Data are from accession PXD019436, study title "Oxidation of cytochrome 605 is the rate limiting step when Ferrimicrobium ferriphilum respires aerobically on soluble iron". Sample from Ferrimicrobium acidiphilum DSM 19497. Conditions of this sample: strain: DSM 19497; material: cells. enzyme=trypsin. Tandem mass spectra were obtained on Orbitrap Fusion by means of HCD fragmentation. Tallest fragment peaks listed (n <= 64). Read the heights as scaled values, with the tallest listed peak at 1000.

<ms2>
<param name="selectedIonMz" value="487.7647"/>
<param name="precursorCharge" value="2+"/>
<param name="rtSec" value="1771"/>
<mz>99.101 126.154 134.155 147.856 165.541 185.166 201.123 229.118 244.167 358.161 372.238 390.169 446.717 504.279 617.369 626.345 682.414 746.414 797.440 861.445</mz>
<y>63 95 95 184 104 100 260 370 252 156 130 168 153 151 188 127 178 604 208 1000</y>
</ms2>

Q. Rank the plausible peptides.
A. LDEIM(ox)LPK, probability 99%

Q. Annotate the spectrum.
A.
- 201.123: a2
- 229.118: b2
- 244.167: y2
- 358.161: b3
- 390.169: internal EIM(ox)
- 504.279: y4
- 617.369: y5
- 682.414: y6-CH4SO
- 746.414: y6
- 797.440: y7-CH4SO
- 861.445: y7

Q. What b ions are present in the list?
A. b2 and b3.

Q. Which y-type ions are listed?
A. y2, y4, y5, y6 and y7.

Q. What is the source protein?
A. Malyl-CoA lyase (mcl1, A0A0D8FWP4), residues 96 to 103.

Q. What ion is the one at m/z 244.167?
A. At m/z 244.167: y2, corresponding to the last 2 residues (PK), charge 1+.